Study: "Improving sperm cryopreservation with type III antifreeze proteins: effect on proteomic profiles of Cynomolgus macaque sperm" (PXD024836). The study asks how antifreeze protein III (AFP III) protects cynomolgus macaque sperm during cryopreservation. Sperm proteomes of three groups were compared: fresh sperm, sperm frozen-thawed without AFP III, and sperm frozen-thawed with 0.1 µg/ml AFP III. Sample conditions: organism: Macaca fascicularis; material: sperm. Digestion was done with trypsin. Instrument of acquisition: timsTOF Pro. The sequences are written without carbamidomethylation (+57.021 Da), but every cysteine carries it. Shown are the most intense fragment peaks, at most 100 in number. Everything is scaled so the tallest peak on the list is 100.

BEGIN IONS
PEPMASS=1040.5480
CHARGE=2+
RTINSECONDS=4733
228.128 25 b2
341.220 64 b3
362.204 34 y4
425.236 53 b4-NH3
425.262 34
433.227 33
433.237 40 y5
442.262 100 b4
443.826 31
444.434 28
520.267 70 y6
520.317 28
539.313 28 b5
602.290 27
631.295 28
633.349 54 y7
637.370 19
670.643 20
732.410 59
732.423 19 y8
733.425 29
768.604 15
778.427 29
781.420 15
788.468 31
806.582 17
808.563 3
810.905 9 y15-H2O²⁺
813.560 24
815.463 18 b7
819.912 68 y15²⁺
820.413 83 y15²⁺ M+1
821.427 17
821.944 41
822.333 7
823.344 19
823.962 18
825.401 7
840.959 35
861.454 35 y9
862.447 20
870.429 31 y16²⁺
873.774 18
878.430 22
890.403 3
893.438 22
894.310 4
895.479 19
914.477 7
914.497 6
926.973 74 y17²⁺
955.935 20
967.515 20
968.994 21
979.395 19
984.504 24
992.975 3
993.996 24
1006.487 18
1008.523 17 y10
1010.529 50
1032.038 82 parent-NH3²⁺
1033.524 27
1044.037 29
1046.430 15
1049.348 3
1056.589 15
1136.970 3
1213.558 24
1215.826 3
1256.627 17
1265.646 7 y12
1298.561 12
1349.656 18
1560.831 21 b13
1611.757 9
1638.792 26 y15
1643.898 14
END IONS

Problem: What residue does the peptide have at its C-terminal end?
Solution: Lysine, i.e. K.

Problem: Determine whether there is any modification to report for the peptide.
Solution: No, none.

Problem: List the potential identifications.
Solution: LNLTPYLEQFEVISAGASK (99%)